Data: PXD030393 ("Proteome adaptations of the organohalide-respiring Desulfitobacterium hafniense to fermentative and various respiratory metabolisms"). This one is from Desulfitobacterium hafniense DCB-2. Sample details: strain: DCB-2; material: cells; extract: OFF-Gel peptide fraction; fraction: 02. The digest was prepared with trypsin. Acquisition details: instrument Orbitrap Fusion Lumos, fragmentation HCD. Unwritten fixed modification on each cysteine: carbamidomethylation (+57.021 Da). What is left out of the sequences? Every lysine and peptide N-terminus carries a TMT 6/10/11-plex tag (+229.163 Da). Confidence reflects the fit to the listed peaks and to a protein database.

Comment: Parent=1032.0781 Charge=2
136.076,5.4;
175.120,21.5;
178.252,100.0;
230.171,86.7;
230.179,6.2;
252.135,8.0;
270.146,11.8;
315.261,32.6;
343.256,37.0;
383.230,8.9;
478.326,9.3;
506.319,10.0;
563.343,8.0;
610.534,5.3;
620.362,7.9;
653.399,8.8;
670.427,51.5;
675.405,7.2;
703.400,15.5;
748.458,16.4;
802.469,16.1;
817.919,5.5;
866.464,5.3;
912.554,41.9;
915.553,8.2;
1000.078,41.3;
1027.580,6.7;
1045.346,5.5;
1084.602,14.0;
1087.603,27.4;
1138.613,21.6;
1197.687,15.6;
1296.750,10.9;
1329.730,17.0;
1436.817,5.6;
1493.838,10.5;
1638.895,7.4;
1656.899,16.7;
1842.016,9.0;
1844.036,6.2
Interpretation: IYGGM(+15.99)VLGDLEPATLLR
Certainty: 99%
Molecular formula: C90[13C]4H156N21[15N]O27S
Precursor mass error: +3.9 ppm
Explained intensity: 75%
Protein match: o-succinylbenzoate synthase (menC, B8FTZ2)
Protein positions: 131-147
Protein's organism: Desulfitobacterium hafniense
Residues whose order the peaks leave open: L10-E11, P12-L16
Fragment matches: 175.120 = y1, 670.427 = y6, 912.554 = y8, 1027.580 = y9, 1084.602 = y10, 1197.687 = y11, 1296.750 = y12, 343.256 = b1, 506.319 = b2, 563.343 = b3, 620.362 = b4, 866.464 = b6, 653.399 = y6-17, 1436.817 = y14-64, 1493.838 = y15-64, 1656.899 = y16-64, 703.400 = b5-64, 802.469 = b6-64, 915.553 = b7-64, 1087.603 = b9-64, 1329.730 = b11-64, 315.261 = a1, 478.326 = a2, 1000.078 = parent-64^2, 252.135 = PAT-18 internal, 270.146 = PAT internal, 383.230 = PATL internal, 136.076 = immonium Y, 230.171 = cleaved tag